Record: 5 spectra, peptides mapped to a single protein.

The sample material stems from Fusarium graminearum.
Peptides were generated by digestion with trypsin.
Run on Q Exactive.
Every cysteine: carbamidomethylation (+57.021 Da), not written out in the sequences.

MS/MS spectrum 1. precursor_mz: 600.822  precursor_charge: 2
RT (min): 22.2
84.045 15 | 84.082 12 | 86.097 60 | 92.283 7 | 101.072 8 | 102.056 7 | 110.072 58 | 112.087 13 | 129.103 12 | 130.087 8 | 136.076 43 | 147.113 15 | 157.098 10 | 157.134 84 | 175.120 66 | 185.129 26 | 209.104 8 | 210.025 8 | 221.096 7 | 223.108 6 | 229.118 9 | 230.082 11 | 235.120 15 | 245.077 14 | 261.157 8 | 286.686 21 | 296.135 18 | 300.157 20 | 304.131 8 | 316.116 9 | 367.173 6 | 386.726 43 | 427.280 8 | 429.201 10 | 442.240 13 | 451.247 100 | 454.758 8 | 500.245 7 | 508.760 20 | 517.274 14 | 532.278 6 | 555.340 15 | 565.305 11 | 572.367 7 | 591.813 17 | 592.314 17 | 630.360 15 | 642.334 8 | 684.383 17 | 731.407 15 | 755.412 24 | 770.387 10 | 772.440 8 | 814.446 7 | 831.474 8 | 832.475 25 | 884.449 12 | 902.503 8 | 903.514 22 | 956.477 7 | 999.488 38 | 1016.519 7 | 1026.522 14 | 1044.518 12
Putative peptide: ALDEAEQLRR
Estimated confidence: 99%
Peak assignments:
y7^2: 451.247
a2: 157.134
y1: 175.120
immonium L/I: 86.097
y6^2: 386.726
y8-NH3: 999.488
b2: 185.129
y6-NH3: 755.412
y8^2: 508.760
b3: 300.157
precursor-NH3^2: 592.314
precursor-H2O^2: 591.813
y5-NH3: 684.383
y4-NH3: 555.340
immonium E-H2O: 84.045
b9: 1026.522
internal DE: 245.077
y7-H2O^2: 442.240
immonium R-NH3: 112.087
y7-NH3: 884.449
y9^2: 565.305
b4: 429.201
internal DEA: 316.116
internal LD: 229.118
y6: 772.440
immonium Q: 101.072
y3-NH3: 427.280
y8: 1016.519
y8-NH3^2: 500.245
y4: 572.367
immonium E: 102.056

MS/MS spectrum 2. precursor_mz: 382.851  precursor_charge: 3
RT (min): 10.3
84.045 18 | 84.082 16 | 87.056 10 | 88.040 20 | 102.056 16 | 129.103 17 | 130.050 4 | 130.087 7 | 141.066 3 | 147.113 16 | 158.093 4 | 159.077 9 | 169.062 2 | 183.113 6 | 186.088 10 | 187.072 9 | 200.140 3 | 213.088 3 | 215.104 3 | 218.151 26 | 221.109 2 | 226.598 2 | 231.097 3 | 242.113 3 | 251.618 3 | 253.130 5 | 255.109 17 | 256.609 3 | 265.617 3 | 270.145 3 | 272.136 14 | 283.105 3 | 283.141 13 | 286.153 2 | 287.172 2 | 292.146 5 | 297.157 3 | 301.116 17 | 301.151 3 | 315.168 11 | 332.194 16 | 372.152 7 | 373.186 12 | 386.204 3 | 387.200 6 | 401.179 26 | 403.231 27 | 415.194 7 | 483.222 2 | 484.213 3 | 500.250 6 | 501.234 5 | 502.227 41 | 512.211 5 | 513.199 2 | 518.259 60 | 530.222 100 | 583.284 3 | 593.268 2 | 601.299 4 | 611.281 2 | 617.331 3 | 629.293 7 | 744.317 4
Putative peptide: DREEVDANAK
Estimated confidence: 99%
Peak assignments:
b4: 530.222
y5: 518.259
a4: 502.227
y4: 403.231
b3: 401.179
y2: 218.151
a1: 88.040
immonium E-H2O: 84.045
b2-NH3: 255.109
y1-H2O: 129.103
internal DAN: 301.116
y1: 147.113
immonium K-NH3: 84.082
immonium E: 102.056
y3: 332.194
b2: 272.136
a3: 373.186
y3-NH3: 315.168
immonium N: 87.056
internal AN: 186.088
internal DA: 187.072
internal DA-CO: 159.077
internal REE: 415.194
y1-NH3: 130.087
b5: 629.293
internal DANA: 372.152
y5-H2O: 500.250
y5-NH3: 501.234
b4-H2O: 512.211
b6: 744.317
internal AN-CO: 158.093
a5: 601.299
y2-H2O: 200.140
y6: 617.331
internal VD: 215.104
b4^2: 265.617
y4-NH3: 386.204
b4-H2O^2: 256.609
internal RE: 286.153
b5-H2O: 611.281
b4-NH3: 513.199

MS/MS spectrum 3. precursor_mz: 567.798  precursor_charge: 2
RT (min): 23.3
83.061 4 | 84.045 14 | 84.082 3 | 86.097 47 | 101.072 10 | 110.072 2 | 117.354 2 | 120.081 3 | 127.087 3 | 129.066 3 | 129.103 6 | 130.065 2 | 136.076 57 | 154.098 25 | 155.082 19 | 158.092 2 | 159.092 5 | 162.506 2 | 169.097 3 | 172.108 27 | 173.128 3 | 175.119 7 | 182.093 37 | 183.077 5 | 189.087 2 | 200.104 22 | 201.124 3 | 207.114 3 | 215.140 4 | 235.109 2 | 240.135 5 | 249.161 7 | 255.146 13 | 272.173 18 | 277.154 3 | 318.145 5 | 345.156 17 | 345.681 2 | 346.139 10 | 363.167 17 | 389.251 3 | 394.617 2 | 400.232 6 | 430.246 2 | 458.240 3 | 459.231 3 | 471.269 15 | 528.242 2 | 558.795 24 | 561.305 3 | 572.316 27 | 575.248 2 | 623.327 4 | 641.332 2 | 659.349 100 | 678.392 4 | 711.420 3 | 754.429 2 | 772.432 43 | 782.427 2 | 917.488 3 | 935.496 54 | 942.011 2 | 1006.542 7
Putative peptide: QAYLSTAQPR
Estimated confidence: 99%
Peak assignments:
y6: 659.349
immonium Y: 136.076
y8: 935.496
immonium L/I: 86.097
y7: 772.432
b2-H2O: 182.093
y5: 572.316
a2: 172.108
precursor-H2O^2: 558.795
b2: 200.104
y2: 272.173
b3: 363.167
b3-H2O: 345.156
y4: 471.269
immonium Q-NH3: 84.045
y2-NH3: 255.146
a1: 101.072
b3-NH3: 346.139
y1: 175.119
y9: 1006.542
internal YL-CO: 249.161
y3: 400.232
b2-NH3: 183.077
b4-H2O: 458.240
y8-H2O: 917.488
internal LS: 201.124
internal LS-CO: 173.128
internal AY-CO: 207.114
internal YL: 277.154
y6-H2O: 641.332
internal ST: 189.087
y1-NH3: 158.092
y7-H2O: 754.429
internal AY: 235.109

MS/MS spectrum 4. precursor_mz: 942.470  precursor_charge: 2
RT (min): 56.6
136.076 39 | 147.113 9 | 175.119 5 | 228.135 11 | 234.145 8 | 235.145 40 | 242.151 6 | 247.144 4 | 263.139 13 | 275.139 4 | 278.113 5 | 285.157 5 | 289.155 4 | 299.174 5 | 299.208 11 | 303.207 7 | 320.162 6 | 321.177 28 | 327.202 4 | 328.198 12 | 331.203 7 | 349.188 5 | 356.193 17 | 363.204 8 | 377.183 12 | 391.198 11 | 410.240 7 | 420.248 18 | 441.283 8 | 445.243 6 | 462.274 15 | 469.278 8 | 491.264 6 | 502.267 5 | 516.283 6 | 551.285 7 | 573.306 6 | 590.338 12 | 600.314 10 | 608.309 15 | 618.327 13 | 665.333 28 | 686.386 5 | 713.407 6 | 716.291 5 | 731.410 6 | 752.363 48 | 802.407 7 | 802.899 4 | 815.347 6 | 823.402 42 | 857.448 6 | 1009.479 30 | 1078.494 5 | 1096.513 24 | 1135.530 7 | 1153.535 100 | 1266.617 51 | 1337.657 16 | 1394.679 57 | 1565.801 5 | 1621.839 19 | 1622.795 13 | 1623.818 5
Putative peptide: YVGGLGALGSWASGGMVSSK
Estimated confidence: 99%
Peak assignments:
y12: 1153.535
y15: 1394.679
y13: 1266.617
y8: 752.363
y9: 823.402
a2: 235.145
immonium Y: 136.076
y10: 1009.479
y3: 321.177
y7: 665.333
y11: 1096.513
y4: 420.248
y14: 1337.657
y6: 608.309
b2: 263.139
b7: 618.327
b4: 377.183
internal GGL: 228.135
b7-H2O: 600.314
y1: 147.113
y2: 234.145
y12-H2O: 1135.530
y5: 551.285
y18-H2O^2: 802.407
b8-H2O: 713.407
internal LGA: 242.151
b10-H2O: 857.448
b3: 320.162
b8: 731.410
y11-H2O: 1078.494
internal GLGA: 299.174
internal GGLG: 285.157
a4: 349.188
internal VGGL: 327.202
y18-NH3^2: 802.899

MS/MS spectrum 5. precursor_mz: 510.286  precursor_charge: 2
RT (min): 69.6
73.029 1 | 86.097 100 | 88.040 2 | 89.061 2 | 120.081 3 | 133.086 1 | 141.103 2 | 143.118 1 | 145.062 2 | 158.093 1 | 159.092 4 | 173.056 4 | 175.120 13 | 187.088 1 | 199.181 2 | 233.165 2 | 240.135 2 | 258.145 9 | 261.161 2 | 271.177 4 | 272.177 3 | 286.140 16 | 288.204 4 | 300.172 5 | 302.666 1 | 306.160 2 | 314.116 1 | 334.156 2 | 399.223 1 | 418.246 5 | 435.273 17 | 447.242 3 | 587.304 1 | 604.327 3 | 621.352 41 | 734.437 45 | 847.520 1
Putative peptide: DGILWFLR
Estimated confidence: 99%
Peak assignments:
immonium L/I: 86.097
y5: 734.437
y4: 621.352
y3: 435.273
b3: 286.140
y1: 175.120
a3: 258.145
internal LW: 300.172
y3-NH3: 418.246
b2: 173.056
y2: 288.204
immonium W: 159.092
y2-NH3: 271.177
immonium F: 120.081
internal LW-CO: 272.177
internal LWF: 447.242
y4-NH3: 604.327
internal WF: 334.156
internal WF-CO: 306.160
internal FL: 261.161
a2: 145.062
a1: 88.040
internal FL-CO: 233.165
y6: 847.520
b4: 399.223
y1-NH3: 158.093
y4-NH3^2: 302.666

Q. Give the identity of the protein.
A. SNARE-complex protein Syntaxin-18 N-terminal domain-containing protein (FUG_LOCUS462780, A0A4U9F3Q9, Gibberella zeae).

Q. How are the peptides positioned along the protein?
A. QAYLSTAQPR (68-77), DREEVDANAK (95-104), ALDEAEQLRR (116-125), YVGGLGALGSWASGGMVSSK (136-155), DGILWFLR (174-181).

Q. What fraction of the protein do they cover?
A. Of the 357 residues in the protein, the peptides cover 58, or 16%.